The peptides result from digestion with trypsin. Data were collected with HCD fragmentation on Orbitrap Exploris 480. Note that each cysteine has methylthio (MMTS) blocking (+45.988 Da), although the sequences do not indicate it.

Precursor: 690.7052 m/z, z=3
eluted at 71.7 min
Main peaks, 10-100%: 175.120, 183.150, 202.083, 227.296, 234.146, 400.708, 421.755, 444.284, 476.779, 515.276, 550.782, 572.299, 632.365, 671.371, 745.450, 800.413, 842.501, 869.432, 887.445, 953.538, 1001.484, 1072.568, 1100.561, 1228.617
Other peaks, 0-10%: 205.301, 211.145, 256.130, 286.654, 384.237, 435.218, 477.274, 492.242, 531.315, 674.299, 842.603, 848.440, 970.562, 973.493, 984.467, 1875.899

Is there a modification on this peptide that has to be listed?
No, there is none to report.

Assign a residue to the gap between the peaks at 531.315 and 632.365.
The observed gap, 101.050, agrees with the residue mass of threonine (T), 101.048.

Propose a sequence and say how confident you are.
RNIMGVESNVQPLTSPLSK
How sure: 0.99
Not ruled out: none in contention

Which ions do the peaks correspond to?
183.15 → PL-CO internal
202.08 → SN internal
211.15 → PL internal
234.15 → y2
286.65 → b5^2
384.24 → b3
400.71 → b7^2
421.76 → y8^2
435.22 → b8-H2O^2
444.28 → y4
476.78 → y9-H2O^2
477.27 → y9-NH3^2
492.24 → b9-H2O^2
515.28 → b4
531.32 → y5
550.78 → b10^2
572.30 → b5
632.37 → y6
671.37 → b6
745.45 → y7
800.41 → b7
842.50 → y8
869.43 → b8-H2O
887.45 → b8
953.54 → y9-NH3
970.56 → y9
973.49 → a9
984.47 → b9-NH3
1001.48 → b9
1072.57 → a10
1100.56 → b10
1228.62 → b11

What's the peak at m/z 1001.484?
The peak at m/z 1001.484 belongs to b9, i.e. the first 9 residues (RNIMGVESN), charge 1+.

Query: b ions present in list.
b3, b4, b5, b6, b7, b8, b9, b10 and b11.

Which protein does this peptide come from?
Similarity to transcription regulator (Q9FK48), residues 417 to 435; it is shared, with other genes numbering 5.

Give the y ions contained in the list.
y2, y4, y5, y6, y7, y8 and y9.